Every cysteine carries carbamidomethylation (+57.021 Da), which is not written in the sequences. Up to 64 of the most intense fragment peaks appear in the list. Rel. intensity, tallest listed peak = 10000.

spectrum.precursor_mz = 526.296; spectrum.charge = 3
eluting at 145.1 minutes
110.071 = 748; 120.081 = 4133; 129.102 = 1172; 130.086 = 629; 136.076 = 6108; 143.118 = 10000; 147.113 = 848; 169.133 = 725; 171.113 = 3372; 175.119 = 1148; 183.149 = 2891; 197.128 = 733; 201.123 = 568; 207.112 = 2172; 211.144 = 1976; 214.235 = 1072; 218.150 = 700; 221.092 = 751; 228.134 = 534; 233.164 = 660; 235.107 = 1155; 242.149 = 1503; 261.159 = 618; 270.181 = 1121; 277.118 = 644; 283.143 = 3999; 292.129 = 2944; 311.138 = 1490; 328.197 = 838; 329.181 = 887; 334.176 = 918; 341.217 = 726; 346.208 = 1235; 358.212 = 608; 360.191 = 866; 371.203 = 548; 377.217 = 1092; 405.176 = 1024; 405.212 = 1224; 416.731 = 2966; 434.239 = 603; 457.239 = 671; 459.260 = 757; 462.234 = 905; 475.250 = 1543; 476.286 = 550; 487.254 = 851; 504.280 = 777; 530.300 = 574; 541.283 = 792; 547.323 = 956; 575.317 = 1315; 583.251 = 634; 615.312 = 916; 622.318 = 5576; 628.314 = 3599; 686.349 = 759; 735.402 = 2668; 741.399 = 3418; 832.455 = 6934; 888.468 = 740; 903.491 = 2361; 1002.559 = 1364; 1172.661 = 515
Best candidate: GIAYGLVAPLFEQAK, 99%
Formula: C75H117N17O20
Calculated mass: 1575.8661 Da
Matched intensity: 78%
Bonds covered: 13 of 14
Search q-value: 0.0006
Observed mass: 1575.866 Da
Order taken from the database: G1-I2
Peaks accounted for: 147.113 y1, 218.150 y2, 346.208 y3, 475.250 y4, 622.318 y5, 735.402 y6, 832.455 y7, 416.731 y7(2+), 903.491 y8, 1002.559 y9, 1172.661 y11, 171.113 b2, 242.149 b3, 405.212 b4, 462.234 b5, 575.317 b6, 129.102 y1-18, 130.086 y1-17, 201.123 y2-17, 328.197 y3-18, 329.181 y3-17, 457.239 y4-18, 143.118 a2, 377.217 a4, 434.239 a5, 547.323 a6, 183.149 internal-PL-28, 207.112 internal-AY-28, 211.144 internal-PL, 221.092 internal-YG, 233.164 internal-LF-28, 235.107 internal-AY, 261.159 internal-LF, 270.181 internal-GLV, 277.118 internal-FE, 292.129 internal-AYG, 334.176 internal-YGL, 341.217 internal-GLVA, 358.212 internal-PLF, 405.176 internal-FEQ, 487.254 internal-PLFE, 615.312 internal-PLFEQ, 686.349 internal-PLFEQA, 120.081 Imm-F, 136.076 Imm-Y

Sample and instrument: Enzymatic digestion was performed using trypsin.